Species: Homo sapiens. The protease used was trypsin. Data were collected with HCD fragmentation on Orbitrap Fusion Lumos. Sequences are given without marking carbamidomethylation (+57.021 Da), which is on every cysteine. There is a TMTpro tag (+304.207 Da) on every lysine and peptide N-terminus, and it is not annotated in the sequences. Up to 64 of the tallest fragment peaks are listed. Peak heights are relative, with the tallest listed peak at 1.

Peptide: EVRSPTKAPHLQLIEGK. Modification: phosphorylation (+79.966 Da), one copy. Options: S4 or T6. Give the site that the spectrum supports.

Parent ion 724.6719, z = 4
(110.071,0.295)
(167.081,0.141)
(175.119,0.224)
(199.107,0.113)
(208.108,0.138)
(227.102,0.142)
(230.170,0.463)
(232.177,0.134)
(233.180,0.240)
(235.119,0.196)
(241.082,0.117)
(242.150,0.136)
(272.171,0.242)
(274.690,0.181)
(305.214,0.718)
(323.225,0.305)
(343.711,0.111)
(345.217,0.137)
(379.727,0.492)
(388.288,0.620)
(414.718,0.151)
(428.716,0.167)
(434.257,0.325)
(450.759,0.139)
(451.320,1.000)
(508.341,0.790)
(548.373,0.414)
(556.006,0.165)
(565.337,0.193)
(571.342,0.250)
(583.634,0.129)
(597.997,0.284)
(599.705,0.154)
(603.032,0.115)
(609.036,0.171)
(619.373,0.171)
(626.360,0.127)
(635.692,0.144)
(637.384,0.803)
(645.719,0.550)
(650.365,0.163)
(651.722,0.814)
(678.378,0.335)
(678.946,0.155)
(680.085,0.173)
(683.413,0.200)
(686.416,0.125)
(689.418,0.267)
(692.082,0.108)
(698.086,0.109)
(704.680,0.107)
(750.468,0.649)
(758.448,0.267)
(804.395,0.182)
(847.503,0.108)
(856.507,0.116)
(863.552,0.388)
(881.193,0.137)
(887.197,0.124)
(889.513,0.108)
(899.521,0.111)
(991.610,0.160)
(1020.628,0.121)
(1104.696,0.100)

The site of modification is S4; the peptide is EVRS[Phospho]PTKAPHLQLIEGK. The ions b4(2+) at 428.716 and y13(2+) at 1020.628 fit S4 and not T6.

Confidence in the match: 99%
Assignments: [(110.07, "Imm-H"), (199.11, "int. PT"), (235.12, "int. PH"), (242.15, "int. LQ"), (305.21, "whole tag"), (345.22, "b3(2+)"), (379.73, "b4-98(2+)"), (428.72, "b4(2+)"), (434.26, "b1"), (451.32, "y1"), (508.34, "y2"), (598.00, "b10(3+)"), (619.37, "y3-18"), (635.69, "b11(3+)"), (637.38, "y3"), (678.38, "b12(3+)"), (750.47, "y4"), (758.45, "b4-98"), (847.50, "b10-98(2+)"), (863.55, "y5"), (991.61, "y6"), (1020.63, "y13(2+)"), (1104.70, "y7")]